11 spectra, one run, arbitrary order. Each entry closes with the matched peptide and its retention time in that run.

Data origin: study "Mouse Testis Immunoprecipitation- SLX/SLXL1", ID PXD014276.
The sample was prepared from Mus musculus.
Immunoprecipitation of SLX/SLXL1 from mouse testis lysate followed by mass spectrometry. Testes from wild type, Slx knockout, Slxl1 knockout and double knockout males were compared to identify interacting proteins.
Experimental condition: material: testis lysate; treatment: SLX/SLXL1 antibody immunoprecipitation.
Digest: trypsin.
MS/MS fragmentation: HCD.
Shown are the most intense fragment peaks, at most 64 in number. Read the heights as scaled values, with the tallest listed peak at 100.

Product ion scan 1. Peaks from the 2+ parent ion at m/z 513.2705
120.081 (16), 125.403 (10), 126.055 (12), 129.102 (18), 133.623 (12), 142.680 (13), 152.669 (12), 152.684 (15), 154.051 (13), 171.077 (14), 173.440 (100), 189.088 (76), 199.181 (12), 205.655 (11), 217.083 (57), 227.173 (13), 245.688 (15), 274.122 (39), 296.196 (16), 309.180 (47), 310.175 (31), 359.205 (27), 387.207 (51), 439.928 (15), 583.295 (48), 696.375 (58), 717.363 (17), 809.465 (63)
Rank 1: SELLC[+57.0215]LYK - secure
Ions assigned: 129.102 [y1-H2O+], 189.088 [a2+], 217.083 [b2+], 274.122 [internal-LC[+57.0215]], 310.175 [y2+], 387.207 [internal-LLC[+57.0215]], 583.295 [y4+], 696.375 [y5+], 809.465 [y6+]
Retention time: 89.3 min

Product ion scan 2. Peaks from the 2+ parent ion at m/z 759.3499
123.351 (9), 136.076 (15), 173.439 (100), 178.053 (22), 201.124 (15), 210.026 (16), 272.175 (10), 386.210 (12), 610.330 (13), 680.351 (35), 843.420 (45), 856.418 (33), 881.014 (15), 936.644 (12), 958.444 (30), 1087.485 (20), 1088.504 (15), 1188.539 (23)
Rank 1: ISETEDYFFNPR - secure
Ions assigned: 136.076 [Imm-Y], 201.124 [b2+], 272.175 [y2+], 386.210 [y3+], 680.351 [y5+], 843.420 [y6+], 958.444 [y7+], 1087.485 [y8+], 1188.539 [y9+]
Retention time: 101.4 min

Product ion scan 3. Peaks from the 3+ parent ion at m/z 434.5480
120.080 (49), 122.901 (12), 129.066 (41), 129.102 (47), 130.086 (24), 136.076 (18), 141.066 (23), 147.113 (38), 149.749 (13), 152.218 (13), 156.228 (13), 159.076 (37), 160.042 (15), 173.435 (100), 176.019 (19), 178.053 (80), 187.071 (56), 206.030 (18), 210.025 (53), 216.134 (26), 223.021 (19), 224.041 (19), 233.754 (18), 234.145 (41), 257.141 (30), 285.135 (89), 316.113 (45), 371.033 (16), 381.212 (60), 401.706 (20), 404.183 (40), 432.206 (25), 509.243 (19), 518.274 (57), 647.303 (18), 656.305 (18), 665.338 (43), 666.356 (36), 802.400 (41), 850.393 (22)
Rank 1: AGEEIHFHFSK - secure
Ions assigned: 120.080 [Imm-F], 129.066 [b2+], 129.102 [y1-H2O+], 130.086 [y1-NH3+], 147.113 [y1+], 216.134 [y2-H2O+], 234.145 [y2+], 316.113 [internal-GEE], 381.212 [y3+], 401.706 [y6++], 432.206 [internal-FHF], 518.274 [y4+], 665.338 [y5+], 802.400 [y6+]
Retention time: 55.7 min

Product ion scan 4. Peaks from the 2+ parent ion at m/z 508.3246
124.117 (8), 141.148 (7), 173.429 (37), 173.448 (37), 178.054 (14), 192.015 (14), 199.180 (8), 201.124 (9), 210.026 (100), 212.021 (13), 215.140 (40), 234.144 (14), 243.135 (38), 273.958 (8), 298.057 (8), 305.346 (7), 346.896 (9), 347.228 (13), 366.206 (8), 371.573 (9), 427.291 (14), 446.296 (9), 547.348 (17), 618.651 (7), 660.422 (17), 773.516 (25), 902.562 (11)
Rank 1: LEILTVLSK - secure
Ions assigned: 215.140 [a2+], 234.144 [y2+], 243.135 [b2+], 347.228 [y3+], 427.291 [internal-ILTV], 446.296 [y4+], 547.348 [y5+], 660.422 [y6+], 773.516 [y7+], 902.562 [y8+]
Retention time: 114.7 min

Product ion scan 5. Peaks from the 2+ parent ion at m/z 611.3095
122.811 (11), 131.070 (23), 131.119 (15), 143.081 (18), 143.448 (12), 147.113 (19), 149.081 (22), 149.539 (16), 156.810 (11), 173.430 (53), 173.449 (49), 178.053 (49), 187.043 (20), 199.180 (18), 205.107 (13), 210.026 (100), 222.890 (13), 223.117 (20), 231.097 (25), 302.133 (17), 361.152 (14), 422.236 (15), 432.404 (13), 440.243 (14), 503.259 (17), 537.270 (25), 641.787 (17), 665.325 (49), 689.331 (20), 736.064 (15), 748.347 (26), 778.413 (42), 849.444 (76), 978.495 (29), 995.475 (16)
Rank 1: AATEALQDFQK - secure
Ions assigned: 143.081 [b2+], 147.113 [y1+], 302.133 [internal-ATE], 422.236 [y3+], 537.270 [y4+], 665.325 [y5+], 778.413 [y6+], 849.444 [y7+], 978.495 [y8+]
Retention time: 66.1 min

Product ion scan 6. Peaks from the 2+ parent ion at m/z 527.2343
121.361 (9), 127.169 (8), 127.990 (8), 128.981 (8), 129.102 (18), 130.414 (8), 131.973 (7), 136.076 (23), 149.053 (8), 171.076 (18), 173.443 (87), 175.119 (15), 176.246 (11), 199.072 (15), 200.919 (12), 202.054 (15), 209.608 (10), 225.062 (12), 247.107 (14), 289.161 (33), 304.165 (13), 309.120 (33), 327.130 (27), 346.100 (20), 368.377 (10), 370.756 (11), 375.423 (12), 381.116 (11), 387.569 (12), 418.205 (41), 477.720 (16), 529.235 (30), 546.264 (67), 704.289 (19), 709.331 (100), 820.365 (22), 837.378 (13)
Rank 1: ESQYQENR - secure
Ions assigned: 136.076 [Imm-Y], 175.119 [y1+], 199.072 [b2-H2O+], 289.161 [y2+], 327.130 [b3-H2O+], 418.205 [y3+], 529.235 [y4-NH3+], 546.264 [y4+], 709.331 [y5+], 820.365 [y6-NH3+], 837.378 [y6+]
Retention time: 24.0 min

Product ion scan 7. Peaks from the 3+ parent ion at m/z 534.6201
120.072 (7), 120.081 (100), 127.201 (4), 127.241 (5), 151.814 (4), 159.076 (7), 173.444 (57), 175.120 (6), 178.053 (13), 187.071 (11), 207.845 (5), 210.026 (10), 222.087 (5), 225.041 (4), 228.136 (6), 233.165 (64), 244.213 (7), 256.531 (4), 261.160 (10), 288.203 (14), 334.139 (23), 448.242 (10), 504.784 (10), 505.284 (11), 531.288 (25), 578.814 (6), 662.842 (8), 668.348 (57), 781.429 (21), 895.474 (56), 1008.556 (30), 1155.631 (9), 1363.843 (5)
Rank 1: FIDAFLNIHNELR - secure
Ions assigned: 120.081 [Imm-F], 159.076 [internal-DA-CO], 175.120 [y1+], 187.071 [internal-DA], 228.136 [internal-LN], 233.165 [a2+], 261.160 [b2+], 288.203 [y2+], 334.139 [internal-DAF], 448.242 [y7++], 504.784 [y8++], 505.284 [y8++ M+1], 531.288 [y4+], 662.842 [y11-NH3++], 668.348 [y5+], 781.429 [y6+], 895.474 [y7+], 1008.556 [y8+], 1155.631 [y9+]
Retention time: 116.0 min

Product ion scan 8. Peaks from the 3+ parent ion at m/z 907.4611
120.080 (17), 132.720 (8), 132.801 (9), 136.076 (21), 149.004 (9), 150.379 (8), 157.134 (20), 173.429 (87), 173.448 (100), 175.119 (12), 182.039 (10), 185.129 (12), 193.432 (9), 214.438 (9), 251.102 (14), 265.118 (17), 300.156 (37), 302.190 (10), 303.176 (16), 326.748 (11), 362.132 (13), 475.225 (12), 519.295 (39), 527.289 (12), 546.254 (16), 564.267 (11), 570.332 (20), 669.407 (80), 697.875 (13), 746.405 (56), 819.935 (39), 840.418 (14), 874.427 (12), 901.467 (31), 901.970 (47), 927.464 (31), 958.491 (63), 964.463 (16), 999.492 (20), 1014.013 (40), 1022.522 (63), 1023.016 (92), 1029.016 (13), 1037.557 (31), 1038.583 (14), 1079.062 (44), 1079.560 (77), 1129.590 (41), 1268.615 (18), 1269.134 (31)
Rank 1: ALDYTIQNYFPELDRPDVPQGLR - secure
Ions assigned: 120.080 [Imm-F], 136.076 [Imm-Y], 157.134 [a2+], 175.119 [y1+], 185.129 [b2+], 265.118 [internal-YT], 300.156 [b3+], 519.295 [y9++], 546.254 [b5-H2O+], 564.267 [b5+], 570.332 [y5+], 669.407 [y6+], 697.875 [y12++], 746.405 [y13++], 819.935 [y14++], 901.467 [y15++], 901.970 [y15++ M+1], 958.491 [y16++], 1014.013 [y17-NH3++], 1022.522 [y17++], 1023.016 [y17++ M+1], 1079.062 [y18++], 1079.560 [y18++ M+1], 1129.590 [y19++], 1268.615 [y21++]
Retention time: 133.0 min

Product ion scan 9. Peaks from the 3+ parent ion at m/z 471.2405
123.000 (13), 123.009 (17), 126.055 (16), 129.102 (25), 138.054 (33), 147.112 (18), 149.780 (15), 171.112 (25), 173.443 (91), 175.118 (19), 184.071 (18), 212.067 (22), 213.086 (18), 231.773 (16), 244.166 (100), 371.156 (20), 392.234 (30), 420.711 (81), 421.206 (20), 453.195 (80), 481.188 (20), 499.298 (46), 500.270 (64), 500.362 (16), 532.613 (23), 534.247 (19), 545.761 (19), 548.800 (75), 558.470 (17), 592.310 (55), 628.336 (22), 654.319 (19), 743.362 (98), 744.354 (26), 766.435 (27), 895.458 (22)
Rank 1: NNSPSEAGRPQVR - secure
Ions assigned: 175.118 [y1+], 212.067 [b2-NH3+], 392.234 [y7++], 499.298 [y4+], 500.270 [y9++], 548.800 [y10++], 592.310 [y11++], 766.435 [y7-NH3+]
Retention time: 28.8 min

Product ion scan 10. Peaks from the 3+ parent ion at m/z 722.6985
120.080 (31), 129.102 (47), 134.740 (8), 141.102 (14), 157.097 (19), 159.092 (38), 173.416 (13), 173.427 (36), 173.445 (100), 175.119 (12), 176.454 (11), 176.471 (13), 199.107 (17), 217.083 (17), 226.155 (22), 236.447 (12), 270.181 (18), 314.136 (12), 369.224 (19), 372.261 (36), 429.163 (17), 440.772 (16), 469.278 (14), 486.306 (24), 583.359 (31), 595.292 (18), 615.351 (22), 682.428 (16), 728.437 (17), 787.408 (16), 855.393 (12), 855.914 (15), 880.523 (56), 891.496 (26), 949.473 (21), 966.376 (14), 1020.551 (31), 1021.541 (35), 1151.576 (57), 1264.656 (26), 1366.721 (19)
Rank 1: GVIWSEETLMEYLENPKK - secure
Ions assigned: 129.102 [a2+], 157.097 [b2+], 159.092 [Imm-W], 270.181 [b3+], 372.261 [y3+], 469.278 [y4-NH3+], 486.306 [y4+], 615.351 [y5+], 728.437 [y6+], 855.914 [y14++], 891.496 [y7+], 1020.551 [y8+], 1151.576 [y9+], 1264.656 [y10+]
Retention time: 133.8 min

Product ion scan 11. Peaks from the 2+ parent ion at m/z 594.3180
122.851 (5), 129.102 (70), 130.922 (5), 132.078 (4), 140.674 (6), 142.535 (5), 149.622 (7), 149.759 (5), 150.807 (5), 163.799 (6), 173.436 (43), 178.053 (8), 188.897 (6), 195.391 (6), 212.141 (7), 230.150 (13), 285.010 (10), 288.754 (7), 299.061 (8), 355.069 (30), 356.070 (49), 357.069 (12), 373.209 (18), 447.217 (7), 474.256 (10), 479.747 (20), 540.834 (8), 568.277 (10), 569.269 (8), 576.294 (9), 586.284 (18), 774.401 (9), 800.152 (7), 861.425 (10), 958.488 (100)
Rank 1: TKPSSNVTPEK - secure
Ions assigned: 129.102 [y1-H2O+], 212.141 [b2-H2O+], 230.150 [b2+], 373.209 [y3+], 474.256 [y4+], 479.747 [y9++], 586.284 [internal-PSSNVT], 774.401 [y7+], 861.425 [y8+], 958.488 [y9+]
Retention time: 24.1 min